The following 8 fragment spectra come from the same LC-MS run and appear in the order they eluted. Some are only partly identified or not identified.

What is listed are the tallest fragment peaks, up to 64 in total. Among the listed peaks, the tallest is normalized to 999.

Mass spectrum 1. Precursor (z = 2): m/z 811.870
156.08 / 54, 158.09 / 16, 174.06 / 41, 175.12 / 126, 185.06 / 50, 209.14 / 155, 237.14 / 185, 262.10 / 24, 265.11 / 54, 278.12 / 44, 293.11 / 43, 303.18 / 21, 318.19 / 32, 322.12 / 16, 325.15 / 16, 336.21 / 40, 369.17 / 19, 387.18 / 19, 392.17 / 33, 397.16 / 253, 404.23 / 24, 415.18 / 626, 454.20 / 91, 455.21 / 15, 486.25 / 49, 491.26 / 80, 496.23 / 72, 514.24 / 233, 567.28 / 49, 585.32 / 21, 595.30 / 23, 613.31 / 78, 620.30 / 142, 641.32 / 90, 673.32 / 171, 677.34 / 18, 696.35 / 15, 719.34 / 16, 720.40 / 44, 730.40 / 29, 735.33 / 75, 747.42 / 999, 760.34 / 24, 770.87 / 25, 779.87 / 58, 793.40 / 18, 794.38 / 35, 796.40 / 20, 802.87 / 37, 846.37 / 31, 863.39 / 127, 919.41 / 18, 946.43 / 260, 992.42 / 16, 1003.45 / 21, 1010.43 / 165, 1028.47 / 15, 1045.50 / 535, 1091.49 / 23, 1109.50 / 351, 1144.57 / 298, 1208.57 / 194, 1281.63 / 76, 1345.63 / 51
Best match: SW[+3.9949]HVVM[+15.9949]QDESTQR (good)
Modifications: oxidation to kynurenine on W2 and oxidation on M6
Explained intensity: 73%
Peak labels:
156.08 / 54 = ?, 158.09 / 16 = y1-NH3, 174.06 / 41 = ?, 175.12 / 126 = y1, 185.06 / 50 = ?, 209.14 / 155 = int. HV-CO, 237.14 / 185 = int. HV, 262.10 / 24 = ?, 265.11 / 54 = ?, 278.12 / 44 = b2, 293.11 / 43 = ?, 303.18 / 21 = y2, 318.19 / 32 = ?, 322.12 / 16 = ?, 325.15 / 16 = ?, 336.21 / 40 = int. HVV, 369.17 / 19 = ?, 387.18 / 19 = a3, 392.17 / 33 = ?, 397.16 / 253 = b3-H2O, 404.23 / 24 = y3, 415.18 / 626 = b3, 454.20 / 91 = ?, 455.21 / 15 = ?, 486.25 / 49 = a4, 491.26 / 80 = y4, 496.23 / 72 = b4-H2O, 514.24 / 233 = b4, 567.28 / 49 = ?, 585.32 / 21 = a5, 595.30 / 23 = b5-H2O, 613.31 / 78 = b5, 620.30 / 142 = y5, 641.32 / 90 = y11-CH4SO++, 673.32 / 171 = y11++, 677.34 / 18 = ?, 696.35 / 15 = b6-CH4SO, 719.34 / 16 = ?, 720.40 / 44 = ?, 730.40 / 29 = ?, 735.33 / 75 = y6, 747.42 / 999 = ?, 760.34 / 24 = b6, 770.87 / 25 = ?, 779.87 / 58 = precursor-CH4SO++, 793.40 / 18 = ?, 794.38 / 35 = ?, 796.40 / 20 = ?, 802.87 / 37 = precursor-H2O++, 846.37 / 31 = y7-NH3, 863.39 / 127 = y7, 919.41 / 18 = ?, 946.43 / 260 = y8-CH4SO, 992.42 / 16 = y8-H2O, 1003.45 / 21 = ?, 1010.43 / 165 = y8, 1028.47 / 15 = ?, 1045.50 / 535 = y9-CH4SO, 1091.49 / 23 = y9-H2O, 1109.50 / 351 = y9, 1144.57 / 298 = y10-CH4SO, 1208.57 / 194 = y10, 1281.63 / 76 = y11-CH4SO, 1345.63 / 51 = y11

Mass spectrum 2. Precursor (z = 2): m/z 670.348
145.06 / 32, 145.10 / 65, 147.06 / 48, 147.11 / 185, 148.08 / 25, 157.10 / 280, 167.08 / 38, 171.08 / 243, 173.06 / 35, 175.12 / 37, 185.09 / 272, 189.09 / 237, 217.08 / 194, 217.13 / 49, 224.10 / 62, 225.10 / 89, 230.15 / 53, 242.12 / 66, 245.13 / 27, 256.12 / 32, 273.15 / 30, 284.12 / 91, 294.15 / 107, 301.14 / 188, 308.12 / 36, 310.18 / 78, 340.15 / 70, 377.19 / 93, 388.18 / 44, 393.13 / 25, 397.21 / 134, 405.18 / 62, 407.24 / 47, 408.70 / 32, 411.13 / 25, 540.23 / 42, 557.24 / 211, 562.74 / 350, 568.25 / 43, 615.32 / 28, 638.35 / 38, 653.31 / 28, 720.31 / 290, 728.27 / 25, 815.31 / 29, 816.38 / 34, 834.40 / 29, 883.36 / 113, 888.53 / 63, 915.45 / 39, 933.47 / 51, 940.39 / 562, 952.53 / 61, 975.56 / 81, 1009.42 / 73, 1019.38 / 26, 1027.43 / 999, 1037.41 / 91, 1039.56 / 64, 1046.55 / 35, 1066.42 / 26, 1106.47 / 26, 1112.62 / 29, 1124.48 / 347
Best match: [+26.0157]-HHSPVYSVIM[+15.9949]K (speculative)
Peak labels:
145.06 / 32 = ?, 145.10 / 65 = ?, 147.06 / 48 = ?, 147.11 / 185 = y1, 148.08 / 25 = ?, 157.10 / 280 = ?, 167.08 / 38 = ?, 171.08 / 243 = ?, 173.06 / 35 = ?, 175.12 / 37 = ?, 185.09 / 272 = ?, 189.09 / 237 = ?, 217.08 / 194 = ?, 217.13 / 49 = ?, 224.10 / 62 = ?, 225.10 / 89 = ?, 230.15 / 53 = y2-CH4SO, 242.12 / 66 = ?, 245.13 / 27 = ?, 256.12 / 32 = ?, 273.15 / 30 = ?, 284.12 / 91 = ?, 294.15 / 107 = y2, 301.14 / 188 = b2, 308.12 / 36 = ?, 310.18 / 78 = ?, 340.15 / 70 = ?, 377.19 / 93 = ?, 388.18 / 44 = b3, 393.13 / 25 = ?, 397.21 / 134 = ?, 405.18 / 62 = ?, 407.24 / 47 = y3, 408.70 / 32 = b7-H2O++, 411.13 / 25 = ?, 540.23 / 42 = ?, 557.24 / 211 = ?, 562.74 / 350 = ?, 568.25 / 43 = ?, 615.32 / 28 = ?, 638.35 / 38 = precursor-CH4SO++, 653.31 / 28 = ?, 720.31 / 290 = ?, 728.27 / 25 = ?, 815.31 / 29 = ?, 816.38 / 34 = b7-H2O, 834.40 / 29 = b7, 883.36 / 113 = ?, 888.53 / 63 = y8-CH4SO, 915.45 / 39 = b8-H2O, 933.47 / 51 = b8, 940.39 / 562 = ?, 952.53 / 61 = y8, 975.56 / 81 = y9-CH4SO, 1009.42 / 73 = ?, 1019.38 / 26 = ?, 1027.43 / 999 = ?, 1037.41 / 91 = ?, 1039.56 / 64 = y9, 1046.55 / 35 = b9, 1066.42 / 26 = ?, 1106.47 / 26 = ?, 1112.62 / 29 = y10-CH4SO, 1124.48 / 347 = ?

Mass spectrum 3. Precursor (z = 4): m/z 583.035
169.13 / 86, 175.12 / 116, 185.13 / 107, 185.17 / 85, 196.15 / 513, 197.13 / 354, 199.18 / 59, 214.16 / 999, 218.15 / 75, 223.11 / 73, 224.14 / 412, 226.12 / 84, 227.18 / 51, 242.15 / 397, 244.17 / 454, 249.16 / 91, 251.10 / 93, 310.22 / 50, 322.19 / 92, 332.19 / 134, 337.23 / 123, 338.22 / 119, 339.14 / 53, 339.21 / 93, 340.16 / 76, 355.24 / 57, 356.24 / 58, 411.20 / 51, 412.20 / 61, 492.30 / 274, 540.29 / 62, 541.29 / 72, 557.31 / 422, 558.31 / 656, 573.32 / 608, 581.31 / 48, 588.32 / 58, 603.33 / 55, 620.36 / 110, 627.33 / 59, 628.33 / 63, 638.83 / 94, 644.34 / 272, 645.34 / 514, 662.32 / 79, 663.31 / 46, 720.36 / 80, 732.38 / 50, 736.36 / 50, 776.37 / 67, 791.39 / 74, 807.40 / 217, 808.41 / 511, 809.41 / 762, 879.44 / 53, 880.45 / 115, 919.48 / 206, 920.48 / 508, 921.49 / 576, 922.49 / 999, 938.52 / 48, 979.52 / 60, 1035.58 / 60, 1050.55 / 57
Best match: VIHD[-18.0106]SQNNYDREQQQGLFR (speculative); or VIHDS[-18.0106]QNNYDREQQQGLFR (speculative)
The site of the modification is ambiguous.
Peak labels under the best match:
169.13 / 86 = ?, 175.12 / 116 = y1, 185.13 / 107 = ?, 185.17 / 85 = a2, 196.15 / 513 = ?, 197.13 / 354 = ?, 199.18 / 59 = ?, 214.16 / 999 = ?, 218.15 / 75 = ?, 223.11 / 73 = ?, 224.14 / 412 = ?, 226.12 / 84 = ?, 227.18 / 51 = ?, 242.15 / 397 = ?, 244.17 / 454 = ?, 249.16 / 91 = ?, 251.10 / 93 = ?, 310.22 / 50 = ?, 322.19 / 92 = y2, 332.19 / 134 = ?, 337.23 / 123 = ?, 338.22 / 119 = ?, 339.14 / 53 = ?, 339.21 / 93 = ?, 340.16 / 76 = ?, 355.24 / 57 = ?, 356.24 / 58 = ?, 411.20 / 51 = ?, 412.20 / 61 = ?, 492.30 / 274 = y4, 540.29 / 62 = ?, 541.29 / 72 = ?, 557.31 / 422 = ?, 558.31 / 656 = ?, 573.32 / 608 = ?, 581.31 / 48 = y9++, 588.32 / 58 = ?, 603.33 / 55 = y5-NH3, 620.36 / 110 = y5, 627.33 / 59 = ?, 628.33 / 63 = ?, 638.83 / 94 = y10++, 644.34 / 272 = ?, 645.34 / 514 = ?, 662.32 / 79 = ?, 663.31 / 46 = ?, 720.36 / 80 = y11++, 732.38 / 50 = ?, 736.36 / 50 = ?, 776.37 / 67 = b7, 791.39 / 74 = ?, 807.40 / 217 = ?, 808.41 / 511 = ?, 809.41 / 762 = ?, 879.44 / 53 = ?, 880.45 / 115 = ?, 919.48 / 206 = ?, 920.48 / 508 = ?, 921.49 / 576 = ?, 922.49 / 999 = ?, 938.52 / 48 = ?, 979.52 / 60 = ?, 1035.58 / 60 = ?, 1050.55 / 57 = ?

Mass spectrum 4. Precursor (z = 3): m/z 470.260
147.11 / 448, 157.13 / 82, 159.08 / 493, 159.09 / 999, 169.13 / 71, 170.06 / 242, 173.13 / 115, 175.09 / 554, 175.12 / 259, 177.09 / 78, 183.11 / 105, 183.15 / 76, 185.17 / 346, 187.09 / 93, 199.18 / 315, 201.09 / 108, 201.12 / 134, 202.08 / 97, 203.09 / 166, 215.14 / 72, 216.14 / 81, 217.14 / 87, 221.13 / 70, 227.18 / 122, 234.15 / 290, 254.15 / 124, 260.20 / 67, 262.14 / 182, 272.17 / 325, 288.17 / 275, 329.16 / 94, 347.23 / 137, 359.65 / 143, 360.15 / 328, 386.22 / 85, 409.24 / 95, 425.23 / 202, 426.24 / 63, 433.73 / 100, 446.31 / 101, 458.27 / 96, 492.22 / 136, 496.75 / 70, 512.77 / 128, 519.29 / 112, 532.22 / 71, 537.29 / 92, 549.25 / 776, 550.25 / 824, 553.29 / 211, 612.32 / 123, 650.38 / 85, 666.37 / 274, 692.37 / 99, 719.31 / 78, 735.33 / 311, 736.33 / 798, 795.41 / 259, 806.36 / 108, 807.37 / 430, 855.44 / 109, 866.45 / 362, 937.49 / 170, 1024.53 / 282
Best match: SAILSAAELQHP[+15.9949]R (fair)
Peak labels:
147.11 / 448 = ?, 157.13 / 82 = ?, 159.08 / 493 = b2, 159.09 / 999 = ?, 169.13 / 71 = ?, 170.06 / 242 = ?, 173.13 / 115 = ?, 175.09 / 554 = ?, 175.12 / 259 = y1, 177.09 / 78 = ?, 183.11 / 105 = ?, 183.15 / 76 = ?, 185.17 / 346 = ?, 187.09 / 93 = ?, 199.18 / 315 = ?, 201.09 / 108 = ?, 201.12 / 134 = ?, 202.08 / 97 = ?, 203.09 / 166 = ?, 215.14 / 72 = ?, 216.14 / 81 = ?, 217.14 / 87 = ?, 221.13 / 70 = ?, 227.18 / 122 = ?, 234.15 / 290 = ?, 254.15 / 124 = b3-H2O, 260.20 / 67 = ?, 262.14 / 182 = ?, 272.17 / 325 = ?, 288.17 / 275 = y2, 329.16 / 94 = ?, 347.23 / 137 = ?, 359.65 / 143 = ?, 360.15 / 328 = ?, 386.22 / 85 = ?, 409.24 / 95 = ?, 425.23 / 202 = y3, 426.24 / 63 = ?, 433.73 / 100 = y7++, 446.31 / 101 = ?, 458.27 / 96 = ?, 492.22 / 136 = ?, 496.75 / 70 = ?, 512.77 / 128 = y9++, 519.29 / 112 = ?, 532.22 / 71 = ?, 537.29 / 92 = ?, 549.25 / 776 = ?, 550.25 / 824 = ?, 553.29 / 211 = y4, 612.32 / 123 = ?, 650.38 / 85 = ?, 666.37 / 274 = y5, 692.37 / 99 = ?, 719.31 / 78 = ?, 735.33 / 311 = ?, 736.33 / 798 = ?, 795.41 / 259 = y6, 806.36 / 108 = ?, 807.37 / 430 = ?, 855.44 / 109 = ?, 866.45 / 362 = y7, 937.49 / 170 = y8, 1024.53 / 282 = y9

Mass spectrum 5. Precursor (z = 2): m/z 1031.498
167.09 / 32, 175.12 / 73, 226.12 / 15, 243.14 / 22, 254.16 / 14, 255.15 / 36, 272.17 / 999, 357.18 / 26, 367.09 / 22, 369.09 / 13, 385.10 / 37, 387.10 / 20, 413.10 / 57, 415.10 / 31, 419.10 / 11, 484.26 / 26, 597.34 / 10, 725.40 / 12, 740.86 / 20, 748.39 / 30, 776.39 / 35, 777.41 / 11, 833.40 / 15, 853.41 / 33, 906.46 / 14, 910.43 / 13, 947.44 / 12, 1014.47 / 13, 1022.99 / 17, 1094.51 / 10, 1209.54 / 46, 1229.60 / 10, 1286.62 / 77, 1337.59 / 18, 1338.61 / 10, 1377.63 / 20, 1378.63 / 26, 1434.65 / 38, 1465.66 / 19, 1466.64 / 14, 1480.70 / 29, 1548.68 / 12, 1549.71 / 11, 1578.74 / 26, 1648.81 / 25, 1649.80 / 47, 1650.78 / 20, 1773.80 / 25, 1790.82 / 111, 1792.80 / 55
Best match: LENPQH[+57.0215]GNFNEQLPDPR (good)
Modifications: carbamidomethylation on H6
Explained intensity: 72%
Peak labels:
167.09 / 32 = ?, 175.12 / 73 = y1, 226.12 / 15 = int. PQ, 243.14 / 22 = b2, 254.16 / 14 = y2-H2O, 255.15 / 36 = y2-NH3, 272.17 / 999 = y2, 357.18 / 26 = b3, 367.09 / 22 = ?, 369.09 / 13 = ?, 385.10 / 37 = ?, 387.10 / 20 = ?, 413.10 / 57 = ?, 415.10 / 31 = ?, 419.10 / 11 = ?, 484.26 / 26 = y4, 597.34 / 10 = y5, 725.40 / 12 = y6, 740.86 / 20 = y12++, 748.39 / 30 = ?, 776.39 / 35 = ?, 777.41 / 11 = ?, 833.40 / 15 = b7, 853.41 / 33 = y14++, 906.46 / 14 = ?, 910.43 / 13 = y15++, 947.44 / 12 = b8, 1014.47 / 13 = ?, 1022.99 / 17 = precursor-NH3++, 1094.51 / 10 = b9, 1209.54 / 46 = ?, 1229.60 / 10 = y10, 1286.62 / 77 = y11, 1337.59 / 18 = b11, 1338.61 / 10 = ?, 1377.63 / 20 = ?, 1378.63 / 26 = ?, 1434.65 / 38 = ?, 1465.66 / 19 = b12, 1466.64 / 14 = ?, 1480.70 / 29 = y12, 1548.68 / 12 = ?, 1549.71 / 11 = ?, 1578.74 / 26 = b13, 1648.81 / 25 = ?, 1649.80 / 47 = ?, 1650.78 / 20 = ?, 1773.80 / 25 = b15-NH3, 1790.82 / 111 = b15, 1792.80 / 55 = ?

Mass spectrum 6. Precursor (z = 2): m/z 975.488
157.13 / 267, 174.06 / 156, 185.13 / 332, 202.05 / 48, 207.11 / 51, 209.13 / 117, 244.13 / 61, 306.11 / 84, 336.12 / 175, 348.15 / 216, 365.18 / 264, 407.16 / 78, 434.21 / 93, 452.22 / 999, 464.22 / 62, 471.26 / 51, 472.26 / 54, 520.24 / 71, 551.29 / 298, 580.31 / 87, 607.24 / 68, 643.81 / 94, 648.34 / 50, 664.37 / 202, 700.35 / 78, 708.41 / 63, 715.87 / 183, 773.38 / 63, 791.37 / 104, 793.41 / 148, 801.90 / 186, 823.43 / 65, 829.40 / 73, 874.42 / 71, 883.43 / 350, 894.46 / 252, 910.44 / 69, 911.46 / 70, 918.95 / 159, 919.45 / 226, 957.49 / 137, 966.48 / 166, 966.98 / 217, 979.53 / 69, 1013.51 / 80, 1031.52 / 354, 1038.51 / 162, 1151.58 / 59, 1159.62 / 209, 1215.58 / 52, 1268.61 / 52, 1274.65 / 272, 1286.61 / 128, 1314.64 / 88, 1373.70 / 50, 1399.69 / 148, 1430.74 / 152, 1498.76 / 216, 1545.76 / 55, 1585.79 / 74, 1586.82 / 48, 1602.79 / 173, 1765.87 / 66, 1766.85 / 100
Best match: IAYGDGVDKHTELVSW[+31.9898]K (good)
Modifications: dioxidation on W16
Explained intensity: 83%
Peak labels:
157.13 / 267 = a2, 174.06 / 156 = ?, 185.13 / 332 = b2, 202.05 / 48 = ?, 207.11 / 51 = ?, 209.13 / 117 = ?, 244.13 / 61 = int. DK, 306.11 / 84 = int. SW[+31.9898], 336.12 / 175 = int. YGD, 348.15 / 216 = y2-NH3, 365.18 / 264 = y2, 407.16 / 78 = int. AYGD, 434.21 / 93 = y3-H2O, 452.22 / 999 = y3, 464.22 / 62 = ?, 471.26 / 51 = ?, 472.26 / 54 = ?, 520.24 / 71 = b5, 551.29 / 298 = y4, 580.31 / 87 = y9++, 607.24 / 68 = ?, 643.81 / 94 = b12++, 648.34 / 50 = ?, 664.37 / 202 = y5, 700.35 / 78 = b13++, 708.41 / 63 = ?, 715.87 / 183 = y12++, 773.38 / 63 = y13++, 791.37 / 104 = b8, 793.41 / 148 = y6, 801.90 / 186 = y14++, 823.43 / 65 = ?, 829.40 / 73 = ?, 874.42 / 71 = y15-H2O++, 883.43 / 350 = y15++, 894.46 / 252 = y7, 910.44 / 69 = ?, 911.46 / 70 = ?, 918.95 / 159 = y16++, 919.45 / 226 = b9, 957.49 / 137 = ?, 966.48 / 166 = precursor-H2O++, 966.98 / 217 = precursor-NH3++, 979.53 / 69 = ?, 1013.51 / 80 = y8-H2O, 1031.52 / 354 = y8, 1038.51 / 162 = b10-H2O, 1151.58 / 59 = ?, 1159.62 / 209 = y9, 1215.58 / 52 = ?, 1268.61 / 52 = b12-H2O, 1274.65 / 272 = y10, 1286.61 / 128 = b12, 1314.64 / 88 = ?, 1373.70 / 50 = y11, 1399.69 / 148 = b13, 1430.74 / 152 = y12, 1498.76 / 216 = b14, 1545.76 / 55 = y13, 1585.79 / 74 = b15, 1586.82 / 48 = ?, 1602.79 / 173 = y14, 1765.87 / 66 = ?, 1766.85 / 100 = ?

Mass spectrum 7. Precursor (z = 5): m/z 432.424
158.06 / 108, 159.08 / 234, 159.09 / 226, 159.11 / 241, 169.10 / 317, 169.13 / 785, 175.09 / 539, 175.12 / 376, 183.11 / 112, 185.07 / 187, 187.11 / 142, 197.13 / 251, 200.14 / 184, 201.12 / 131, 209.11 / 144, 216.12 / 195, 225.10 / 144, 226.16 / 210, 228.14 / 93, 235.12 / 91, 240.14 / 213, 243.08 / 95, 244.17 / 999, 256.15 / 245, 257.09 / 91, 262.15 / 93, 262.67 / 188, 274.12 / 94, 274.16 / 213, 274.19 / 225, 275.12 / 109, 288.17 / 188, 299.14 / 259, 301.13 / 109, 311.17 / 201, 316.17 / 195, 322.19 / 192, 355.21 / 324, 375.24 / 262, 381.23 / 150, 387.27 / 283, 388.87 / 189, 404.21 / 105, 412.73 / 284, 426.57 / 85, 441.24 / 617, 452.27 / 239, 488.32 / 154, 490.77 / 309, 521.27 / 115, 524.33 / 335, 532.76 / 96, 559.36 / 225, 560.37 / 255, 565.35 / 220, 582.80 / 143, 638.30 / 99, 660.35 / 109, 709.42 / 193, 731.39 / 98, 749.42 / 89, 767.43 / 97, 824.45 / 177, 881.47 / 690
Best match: VSAPVNLYHSHDAW[+15.9949]LAHPK (tentative)
Peak labels:
158.06 / 108 = ?, 159.08 / 234 = ?, 159.09 / 226 = immonium W, 159.11 / 241 = a2, 169.10 / 317 = b2-H2O, 169.13 / 785 = ?, 175.09 / 539 = ?, 175.12 / 376 = ?, 183.11 / 112 = ?, 185.07 / 187 = ?, 187.11 / 142 = b2, 197.13 / 251 = ?, 200.14 / 184 = ?, 201.12 / 131 = ?, 209.11 / 144 = ?, 216.12 / 195 = ?, 225.10 / 144 = ?, 226.16 / 210 = y2-H2O, 228.14 / 93 = ?, 235.12 / 91 = ?, 240.14 / 213 = b3-H2O, 243.08 / 95 = ?, 244.17 / 999 = y2, 256.15 / 245 = ?, 257.09 / 91 = ?, 262.15 / 93 = ?, 262.67 / 188 = ?, 274.12 / 94 = ?, 274.16 / 213 = ?, 274.19 / 225 = ?, 275.12 / 109 = ?, 288.17 / 188 = ?, 299.14 / 259 = ?, 301.13 / 109 = ?, 311.17 / 201 = ?, 316.17 / 195 = ?, 322.19 / 192 = ?, 355.21 / 324 = ?, 375.24 / 262 = ?, 381.23 / 150 = y3, 387.27 / 283 = ?, 388.87 / 189 = ?, 404.21 / 105 = ?, 412.73 / 284 = ?, 426.57 / 85 = ?, 441.24 / 617 = ?, 452.27 / 239 = y4, 488.32 / 154 = ?, 490.77 / 309 = ?, 521.27 / 115 = ?, 524.33 / 335 = ?, 532.76 / 96 = ?, 559.36 / 225 = ?, 560.37 / 255 = ?, 565.35 / 220 = y5, 582.80 / 143 = ?, 638.30 / 99 = ?, 660.35 / 109 = ?, 709.42 / 193 = ?, 731.39 / 98 = ?, 749.42 / 89 = ?, 767.43 / 97 = y6, 824.45 / 177 = ?, 881.47 / 690 = ?

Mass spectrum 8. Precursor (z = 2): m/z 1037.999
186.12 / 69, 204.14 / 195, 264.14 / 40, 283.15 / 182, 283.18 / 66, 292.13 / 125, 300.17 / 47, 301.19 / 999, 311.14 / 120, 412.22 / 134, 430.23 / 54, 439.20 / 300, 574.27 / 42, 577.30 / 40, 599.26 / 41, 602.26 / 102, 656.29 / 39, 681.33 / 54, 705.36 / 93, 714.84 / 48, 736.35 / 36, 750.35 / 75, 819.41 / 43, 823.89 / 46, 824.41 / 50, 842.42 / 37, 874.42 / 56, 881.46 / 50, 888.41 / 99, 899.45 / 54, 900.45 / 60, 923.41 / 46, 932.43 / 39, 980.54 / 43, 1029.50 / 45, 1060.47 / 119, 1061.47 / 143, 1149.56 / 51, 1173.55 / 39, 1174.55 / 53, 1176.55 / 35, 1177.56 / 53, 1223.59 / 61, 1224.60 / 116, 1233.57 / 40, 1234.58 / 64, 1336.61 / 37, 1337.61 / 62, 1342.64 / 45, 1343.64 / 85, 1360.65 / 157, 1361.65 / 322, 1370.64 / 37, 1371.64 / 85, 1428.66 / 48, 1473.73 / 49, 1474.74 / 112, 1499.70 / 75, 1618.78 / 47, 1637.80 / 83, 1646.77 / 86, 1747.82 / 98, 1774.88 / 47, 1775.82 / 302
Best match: FYQYIHD[-18.0106]QVGHGAFEPGK (good)
Modifications: dehydration on D7
Explained intensity: 55%
Species: Bombyx mori
Peak labels:
186.12 / 69 = y2-H2O, 204.14 / 195 = y2, 264.14 / 40 = int. YQ-CO, 283.15 / 182 = a2, 283.18 / 66 = y3-H2O, 292.13 / 125 = int. YQ, 300.17 / 47 = ?, 301.19 / 999 = y3, 311.14 / 120 = b2, 412.22 / 134 = y4-H2O, 430.23 / 54 = y4, 439.20 / 300 = b3, 574.27 / 42 = a4, 577.30 / 40 = y5, 599.26 / 41 = ?, 602.26 / 102 = b4, 656.29 / 39 = ?, 681.33 / 54 = ?, 705.36 / 93 = y7, 714.84 / 48 = ?, 736.35 / 36 = ?, 750.35 / 75 = ?, 819.41 / 43 = ?, 823.89 / 46 = ?, 824.41 / 50 = y8-H2O, 842.42 / 37 = y8, 874.42 / 56 = y16-NH3++, 881.46 / 50 = ?, 888.41 / 99 = ?, 899.45 / 54 = y9, 900.45 / 60 = y9 M+1, 923.41 / 46 = ?, 932.43 / 39 = ?, 980.54 / 43 = ?, 1029.50 / 45 = ?, 1060.47 / 119 = ?, 1061.47 / 143 = ?, 1149.56 / 51 = ?, 1173.55 / 39 = ?, 1174.55 / 53 = ?, 1176.55 / 35 = b9, 1177.56 / 53 = ?, 1223.59 / 61 = y12, 1224.60 / 116 = ?, 1233.57 / 40 = b10, 1234.58 / 64 = ?, 1336.61 / 37 = ?, 1337.61 / 62 = ?, 1342.64 / 45 = y13-H2O, 1343.64 / 85 = ?, 1360.65 / 157 = y13, 1361.65 / 322 = ?, 1370.64 / 37 = b11, 1371.64 / 85 = ?, 1428.66 / 48 = ?, 1473.73 / 49 = y14, 1474.74 / 112 = ?, 1499.70 / 75 = ?, 1618.78 / 47 = y15-H2O, 1637.80 / 83 = ?, 1646.77 / 86 = ?, 1747.82 / 98 = y16-NH3, 1774.88 / 47 = ?, 1775.82 / 302 = ?

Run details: The sample was prepared from Bombyx mori. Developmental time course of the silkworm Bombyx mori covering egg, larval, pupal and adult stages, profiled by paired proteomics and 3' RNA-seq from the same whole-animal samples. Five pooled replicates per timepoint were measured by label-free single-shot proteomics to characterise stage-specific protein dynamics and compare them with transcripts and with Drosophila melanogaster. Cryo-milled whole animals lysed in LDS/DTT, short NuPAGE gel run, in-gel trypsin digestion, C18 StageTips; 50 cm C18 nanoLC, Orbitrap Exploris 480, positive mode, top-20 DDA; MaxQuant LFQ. Recorded for this sample: material: whole animal; time: egg, freshly laid (white); stage: egg. The enzyme used for digestion was trypsin. The mass spectrometer used was Orbitrap Exploris 480, with HCD as the fragmentation method.